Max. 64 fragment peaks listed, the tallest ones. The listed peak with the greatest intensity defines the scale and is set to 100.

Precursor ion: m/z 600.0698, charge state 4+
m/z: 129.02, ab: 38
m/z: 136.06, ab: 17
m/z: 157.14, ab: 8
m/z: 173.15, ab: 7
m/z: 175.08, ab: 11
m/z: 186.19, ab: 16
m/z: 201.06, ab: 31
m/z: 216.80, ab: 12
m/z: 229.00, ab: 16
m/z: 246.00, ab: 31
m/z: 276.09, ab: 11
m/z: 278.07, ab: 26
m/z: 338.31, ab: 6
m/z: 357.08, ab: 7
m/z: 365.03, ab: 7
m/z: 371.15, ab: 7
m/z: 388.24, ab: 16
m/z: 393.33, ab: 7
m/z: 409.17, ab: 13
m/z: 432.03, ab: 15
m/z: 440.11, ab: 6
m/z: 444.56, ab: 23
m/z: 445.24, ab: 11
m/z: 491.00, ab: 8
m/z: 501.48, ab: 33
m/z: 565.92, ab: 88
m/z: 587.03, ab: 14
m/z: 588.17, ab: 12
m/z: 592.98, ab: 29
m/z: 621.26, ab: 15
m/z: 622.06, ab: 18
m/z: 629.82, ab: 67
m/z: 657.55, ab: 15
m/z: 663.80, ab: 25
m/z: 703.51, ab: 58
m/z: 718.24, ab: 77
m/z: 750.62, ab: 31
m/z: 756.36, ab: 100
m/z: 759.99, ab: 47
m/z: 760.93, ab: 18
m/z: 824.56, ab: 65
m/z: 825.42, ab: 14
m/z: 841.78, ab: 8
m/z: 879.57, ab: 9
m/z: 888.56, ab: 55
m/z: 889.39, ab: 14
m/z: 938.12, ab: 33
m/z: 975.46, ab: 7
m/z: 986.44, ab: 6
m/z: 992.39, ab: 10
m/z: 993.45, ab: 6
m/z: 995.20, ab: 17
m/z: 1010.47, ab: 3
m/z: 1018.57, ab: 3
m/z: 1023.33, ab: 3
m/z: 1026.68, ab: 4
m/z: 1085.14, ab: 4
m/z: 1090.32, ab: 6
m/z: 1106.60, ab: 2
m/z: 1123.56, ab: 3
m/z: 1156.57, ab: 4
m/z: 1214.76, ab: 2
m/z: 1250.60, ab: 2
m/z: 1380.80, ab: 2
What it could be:
1. MNYNVKELFQELLTLETRR [secure]
Modifications: none
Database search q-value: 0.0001
From protein: GTP-binding protein Di-Ras1 (Diras1, Q91Z61)
Measured neutral mass: 2396.250 Da
Stretches of unproven order: T14-E16, T17-R18
Peak assignments: 136.06 immonium Y, 157.14 y1-18, 175.08 y1, 216.80 y3(2+), 229.00 b2-17, 246.00 b2, 388.24 y6(2+), 409.17 b3, 432.03 y3, 440.11 b7(2+), 445.24 y7(2+), 501.48 y8(2+), 565.92 y9(2+), 592.98 y14(3+), 622.06 b5, 629.82 y10(2+), 663.80 y16(3+), 703.51 y11(2+), 718.24 y17(3+), 756.36 y18(3+), 759.99 y12(2+), 824.56 y13(2+), 879.57 b7 or y14-18(2+), 888.56 y7 or y14(2+), 938.12 y15(2+), 975.46 b8-17, 992.39 b8, 993.45 b8 isotope, 995.20 y16(2+), 1250.60 b10-17

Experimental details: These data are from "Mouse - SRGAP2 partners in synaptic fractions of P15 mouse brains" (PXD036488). The biological source of the sample is Mus musculus. Recorded for this sample: strain: Swiss; material: brain synaptic membrane fraction; time: postnatal day 15; extract: co-immunoprecipitation, on-bead tryptic digest. Enzymatic digestion was performed using trypsin. Tandem mass spectra were obtained on Orbitrap Fusion by means of HCD fragmentation. Fragment masses are of low resolution, good to about 0.5 m/z.